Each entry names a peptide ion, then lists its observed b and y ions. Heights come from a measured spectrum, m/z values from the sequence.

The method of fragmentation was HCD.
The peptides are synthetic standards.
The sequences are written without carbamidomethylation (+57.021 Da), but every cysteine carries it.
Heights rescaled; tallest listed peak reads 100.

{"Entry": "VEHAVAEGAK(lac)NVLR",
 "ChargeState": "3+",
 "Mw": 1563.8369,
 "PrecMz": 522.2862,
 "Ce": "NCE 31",
 "mzs": [175.119,219.111,229.118,268.645,288.203,304.164,351.219,366.177,368.685,386.737,387.271,397.196,415.248,437.214,479.769,501.314,532.772,536.283,600.341,607.320,639.328,668.870,701.430,736.362,772.468,793.384,829.489,864.421,958.532,1029.569,1064.537,1277.648],
 "intensities": [35,1,5,1,38,1,19,16,1,5,27,2,4,35,1,100,1,34,1,22,5,3,58,11,14,21,23,28,4,1,1,1],
 "label": ["y1","b4(2+)","b2","b5(2+)","y2","b6(2+)","y5(2+)","b3","b7(2+)","y6(2+)","y3","b8(2+)","y7(2+)","b4","y8(2+)","y4","b10(2+)","b5","y11(2+)","b6","b12(2+)","y12(2+)","y5","b7","y6","b8","y7","b9","y8","y9","b10","b12"]}

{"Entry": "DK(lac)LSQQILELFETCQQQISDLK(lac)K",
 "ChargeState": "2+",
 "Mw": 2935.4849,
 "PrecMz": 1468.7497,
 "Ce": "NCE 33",
 "mzs": [147.113,316.150,429.234,460.313,575.340,998.552],
 "intensities": [14,26,55,100,56,21],
 "label": ["y1","b2","b3","y3","y4","b8"]}

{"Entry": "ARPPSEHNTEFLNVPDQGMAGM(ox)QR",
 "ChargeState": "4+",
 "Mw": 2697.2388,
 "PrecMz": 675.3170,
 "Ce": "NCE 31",
 "mzs": [175.119,228.146,289.639,303.178,325.198,355.160,388.196,445.217,447.700,460.562,495.741,507.234,531.599,553.740,560.263,578.271,603.274,633.797,638.326,663.985,690.339,709.312,731.344,747.360,766.333,775.385,796.894,845.421,876.408,889.427,894.392,905.417,990.475,995.474,1009.419,1106.472,1187.531,1266.586,1493.713,1592.782],
 "intensities": [49,23,5,2,1,10,13,14,4,6,25,53,4,51,66,62,6,77,3,1,75,18,5,100,40,3,43,1,1,16,17,5,4,3,6,25,1,9,3,1],
 "label": ["y1","b2","y5(2+)","y2","b3","y6(2+)","b7(2+)","b8(2+)","y8(2+)","b12(3+)","b9(2+)","y4","b14(3+)","y10(2+)","b10(2+)","y5","y11(2+)","b11(2+)","b6","b18(3+)","b12(2+)","y6","b20(3+)","b13(2+)","y7","b7","b14(2+)","b15(2+)","y23(3+)","b8","y8","y16(2+)","b9","b18(2+)","y9","y10","y21(2+)","b11","b13","b14"]}